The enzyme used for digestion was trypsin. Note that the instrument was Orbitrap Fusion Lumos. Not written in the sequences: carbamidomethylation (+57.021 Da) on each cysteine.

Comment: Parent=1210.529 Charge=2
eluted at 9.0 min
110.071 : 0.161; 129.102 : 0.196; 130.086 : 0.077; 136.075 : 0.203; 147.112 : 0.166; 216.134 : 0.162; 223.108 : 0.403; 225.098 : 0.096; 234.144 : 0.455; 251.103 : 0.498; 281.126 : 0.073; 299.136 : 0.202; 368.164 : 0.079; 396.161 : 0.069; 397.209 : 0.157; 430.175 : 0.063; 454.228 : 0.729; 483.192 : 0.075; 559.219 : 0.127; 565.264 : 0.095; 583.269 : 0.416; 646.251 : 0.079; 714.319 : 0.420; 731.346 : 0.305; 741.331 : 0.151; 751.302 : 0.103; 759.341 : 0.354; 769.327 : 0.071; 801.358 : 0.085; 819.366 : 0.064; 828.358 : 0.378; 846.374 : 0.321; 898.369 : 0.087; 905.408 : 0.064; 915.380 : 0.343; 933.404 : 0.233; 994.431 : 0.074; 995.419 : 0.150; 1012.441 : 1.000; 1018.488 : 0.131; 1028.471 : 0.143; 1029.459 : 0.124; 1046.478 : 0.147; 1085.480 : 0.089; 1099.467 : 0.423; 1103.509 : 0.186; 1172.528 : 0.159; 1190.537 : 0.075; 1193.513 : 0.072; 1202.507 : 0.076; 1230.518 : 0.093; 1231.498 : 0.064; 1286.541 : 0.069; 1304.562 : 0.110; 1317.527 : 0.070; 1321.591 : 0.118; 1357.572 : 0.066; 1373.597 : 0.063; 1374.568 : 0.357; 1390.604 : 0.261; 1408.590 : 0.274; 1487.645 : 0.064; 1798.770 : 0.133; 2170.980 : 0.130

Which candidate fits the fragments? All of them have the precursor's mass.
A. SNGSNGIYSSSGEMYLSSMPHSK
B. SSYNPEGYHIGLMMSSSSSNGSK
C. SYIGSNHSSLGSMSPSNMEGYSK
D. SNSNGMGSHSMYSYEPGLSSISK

Candidate C, SYIGSNHSSLGSMSPSNMEGYSK.

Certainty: 99%
Fragment matches: 110.071 = imm H | 129.102 = y1-H2O | 130.086 = y1-NH3 | 136.075 = imm Y | 147.112 = y1 | 216.134 = y2-H2O | 223.108 = a2 | 225.098 = int. HS | 234.144 = y2 | 251.103 = b2 | 281.126 = int. PSN-H2O | 299.136 = int. PSN | 396.161 = int. GSNH | 397.209 = y3 | 430.175 = int. PSNM | 454.228 = y4 | 559.219 = int. PSNME | 565.264 = y5-H2O | 583.269 = y5 | 714.319 = y6 | 731.346 = a7 | 741.331 = b7-H2O | 759.341 = b7 | 828.358 = y7 | 846.374 = b8 | 898.369 = y8-NH3 | 905.408 = a9 | 915.380 = y8 | 933.404 = b9 | 994.431 = y9-H2O | 995.419 = y9-NH3 | 1012.441 = y9 | 1018.488 = a10 | 1028.471 = b10-H2O | 1029.459 = b10-NH3 | 1046.478 = b10 | 1085.480 = y21 2+ | 1099.467 = y10 | 1103.509 = b11 | 1172.528 = b12-H2O | 1190.537 = b12 | 1230.518 = y11 | 1304.562 = b13-NH3 | 1317.527 = y12 | 1321.591 = b13 | 1374.568 = y13 | 1390.604 = b14-H2O | 1408.590 = b14 | 1487.645 = y14 | 1798.770 = y17